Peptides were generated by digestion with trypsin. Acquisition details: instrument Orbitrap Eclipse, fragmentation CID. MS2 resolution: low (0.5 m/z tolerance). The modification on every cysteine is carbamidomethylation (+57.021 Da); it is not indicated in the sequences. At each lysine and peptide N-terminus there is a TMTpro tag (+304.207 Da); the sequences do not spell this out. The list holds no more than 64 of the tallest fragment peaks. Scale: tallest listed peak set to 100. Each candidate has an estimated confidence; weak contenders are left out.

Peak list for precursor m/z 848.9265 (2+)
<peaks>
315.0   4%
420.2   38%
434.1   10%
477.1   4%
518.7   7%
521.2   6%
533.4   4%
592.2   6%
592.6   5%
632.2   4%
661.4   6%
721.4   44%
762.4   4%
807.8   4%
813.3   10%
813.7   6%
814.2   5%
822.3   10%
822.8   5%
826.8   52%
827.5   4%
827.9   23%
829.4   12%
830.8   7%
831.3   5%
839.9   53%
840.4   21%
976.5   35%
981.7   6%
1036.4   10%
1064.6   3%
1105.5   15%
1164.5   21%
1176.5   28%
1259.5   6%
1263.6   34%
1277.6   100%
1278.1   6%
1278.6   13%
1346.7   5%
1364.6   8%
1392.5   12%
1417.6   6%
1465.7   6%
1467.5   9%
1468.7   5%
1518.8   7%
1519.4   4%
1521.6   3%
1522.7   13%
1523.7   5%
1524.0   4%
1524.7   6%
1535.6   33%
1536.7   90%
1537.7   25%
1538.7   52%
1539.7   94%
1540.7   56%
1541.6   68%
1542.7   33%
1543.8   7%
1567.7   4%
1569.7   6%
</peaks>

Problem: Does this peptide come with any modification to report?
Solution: Negative.

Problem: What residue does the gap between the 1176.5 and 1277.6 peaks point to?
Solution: The interval measures 101.1 and matches threonine (T), residue mass 101.0.

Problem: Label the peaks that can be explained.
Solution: 434.1 -> y4; 533.4 -> y5 +V; 661.4 -> y6 +Q; 976.5 -> y8 +EW; 1105.5 -> y9 +E; 1176.5 -> y10 +A; 1277.6 -> y11 +T; 420.2 -> b1 +D; 521.2 -> b2 +T; 592.2 -> b3 +A; 721.4 -> b4 +E; 1036.4 -> b6 +EW; 1164.5 -> b7 +Q; 1263.6 -> b8 +V; 1364.6 -> b9 +T; 1522.7 -> b11 +AS; 829.4 -> y7-18; 1259.5 -> y11-18; 1346.7 -> b9-18; 1417.6 -> b10-18; 822.3 -> a5; 839.9 -> parent-18^2+; 1523.7 -> b11 M+1

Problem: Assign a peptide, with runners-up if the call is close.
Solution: DTAEEWQVTASR
Estimated confidence: confident

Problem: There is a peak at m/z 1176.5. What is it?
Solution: The ion y10 gives the peak at m/z 1176.5; it corresponds to the last 10 residues (AEEWQVTASR), charge 1+.

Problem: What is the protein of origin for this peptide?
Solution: ADP-ribose pyrophosphatase (KY5_1675c, A0A291Q5C9), residues 5 to 16.